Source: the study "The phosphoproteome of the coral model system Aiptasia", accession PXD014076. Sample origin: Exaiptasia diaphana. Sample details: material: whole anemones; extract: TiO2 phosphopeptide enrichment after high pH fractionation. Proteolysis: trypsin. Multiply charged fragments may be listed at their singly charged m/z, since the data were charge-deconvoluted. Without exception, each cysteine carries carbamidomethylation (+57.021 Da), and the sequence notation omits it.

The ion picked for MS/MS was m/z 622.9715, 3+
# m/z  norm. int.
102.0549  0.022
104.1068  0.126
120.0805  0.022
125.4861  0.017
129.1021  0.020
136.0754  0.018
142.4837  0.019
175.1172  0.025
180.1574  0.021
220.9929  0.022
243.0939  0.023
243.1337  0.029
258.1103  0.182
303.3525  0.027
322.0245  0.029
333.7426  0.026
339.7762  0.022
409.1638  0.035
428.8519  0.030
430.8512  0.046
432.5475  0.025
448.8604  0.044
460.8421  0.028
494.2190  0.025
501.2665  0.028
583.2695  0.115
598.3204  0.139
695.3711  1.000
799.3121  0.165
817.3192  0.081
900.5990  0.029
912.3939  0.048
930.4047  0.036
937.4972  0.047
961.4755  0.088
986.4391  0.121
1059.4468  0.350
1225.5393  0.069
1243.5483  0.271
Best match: RTSAS[Phospho]FSIELPPPGEAK [45%]; alternatively RTS[Phospho]ASFSIELPPPGEAK [30%]; alternatively RT[Phospho]SASFSIELPPPGEAK [10%]
Protein match: G-protein coupled receptors family 1 profile domain-containing protein (A0A913X7H3); Residues: 318-334
Matched peaks (top candidate):
- 501.27: y5
- 598.32: y6 +P
- 695.37: y7 +P
- 937.50: y9 +EL
- 817.32: b7
- 409.16: b7++
- 930.40: b8 +I
- 1059.45: b9 +E
- 129.10: y1-H2O
- 799.31: b7-H2O
- 912.39: b8-H2O
- 961.48: b9-H3PO4
- 243.13: int IE
- 258.11: int GEA
- 102.05: imm(E)
- 120.08: imm(F)